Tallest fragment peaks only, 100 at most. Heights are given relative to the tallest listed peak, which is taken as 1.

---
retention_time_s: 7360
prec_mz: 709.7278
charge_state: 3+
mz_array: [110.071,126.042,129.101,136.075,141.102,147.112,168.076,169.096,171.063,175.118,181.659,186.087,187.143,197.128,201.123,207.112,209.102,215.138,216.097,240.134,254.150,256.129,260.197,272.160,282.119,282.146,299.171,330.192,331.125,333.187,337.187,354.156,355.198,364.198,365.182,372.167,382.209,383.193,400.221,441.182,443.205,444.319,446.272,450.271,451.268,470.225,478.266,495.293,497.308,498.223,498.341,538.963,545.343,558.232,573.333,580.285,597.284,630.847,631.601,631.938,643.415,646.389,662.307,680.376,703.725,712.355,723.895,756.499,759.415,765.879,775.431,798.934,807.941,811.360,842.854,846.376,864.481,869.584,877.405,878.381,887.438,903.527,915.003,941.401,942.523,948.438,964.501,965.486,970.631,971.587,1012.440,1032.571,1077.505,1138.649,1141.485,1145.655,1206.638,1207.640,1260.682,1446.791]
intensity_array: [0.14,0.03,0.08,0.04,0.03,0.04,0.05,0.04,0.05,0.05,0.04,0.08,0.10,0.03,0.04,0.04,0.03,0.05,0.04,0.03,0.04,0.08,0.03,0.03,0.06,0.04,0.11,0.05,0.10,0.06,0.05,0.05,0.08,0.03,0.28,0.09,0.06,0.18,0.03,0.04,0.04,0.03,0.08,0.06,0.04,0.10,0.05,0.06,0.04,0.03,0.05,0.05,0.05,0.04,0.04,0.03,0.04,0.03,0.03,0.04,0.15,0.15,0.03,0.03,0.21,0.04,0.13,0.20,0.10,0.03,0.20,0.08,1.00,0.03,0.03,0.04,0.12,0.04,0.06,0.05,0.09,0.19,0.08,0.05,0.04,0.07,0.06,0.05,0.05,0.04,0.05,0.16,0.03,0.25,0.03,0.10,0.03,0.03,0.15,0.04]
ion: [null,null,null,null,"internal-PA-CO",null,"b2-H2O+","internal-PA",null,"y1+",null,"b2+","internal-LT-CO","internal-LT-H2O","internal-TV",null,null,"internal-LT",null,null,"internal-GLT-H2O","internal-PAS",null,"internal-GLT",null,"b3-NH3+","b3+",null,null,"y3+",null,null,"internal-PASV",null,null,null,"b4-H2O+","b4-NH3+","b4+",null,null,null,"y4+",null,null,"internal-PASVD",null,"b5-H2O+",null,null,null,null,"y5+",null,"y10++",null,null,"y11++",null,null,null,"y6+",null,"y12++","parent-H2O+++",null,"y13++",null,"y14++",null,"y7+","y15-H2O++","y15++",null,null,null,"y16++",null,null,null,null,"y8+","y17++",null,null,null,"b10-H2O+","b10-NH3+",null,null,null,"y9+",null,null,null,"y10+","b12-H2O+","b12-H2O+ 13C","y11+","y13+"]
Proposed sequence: QGLTLPASVDLEKETVITGR
Est. probability: 99%
Close rivals: nothing close
Molecular formula: C92H159N25O32
Precursor neutral mass: 2126.162 Da
Order taken from the database: Q1-G2, T18-G19
Another precursor seems to contribute: AYHAMSSTHEANTM(+15.99)AMMAR (3+), giving 372.17 b3+ | 443.21 b4+ | 941.40 y8+ | 1012.44 y9+ | 1141.49 y10+

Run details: The origin of the sample is Mycobacterium tuberculosis H37Rv. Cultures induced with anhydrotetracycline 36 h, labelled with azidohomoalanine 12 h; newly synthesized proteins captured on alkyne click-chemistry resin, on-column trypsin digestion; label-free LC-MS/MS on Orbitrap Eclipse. Digestion of the proteins employed trypsin. Instrument = Orbitrap Eclipse.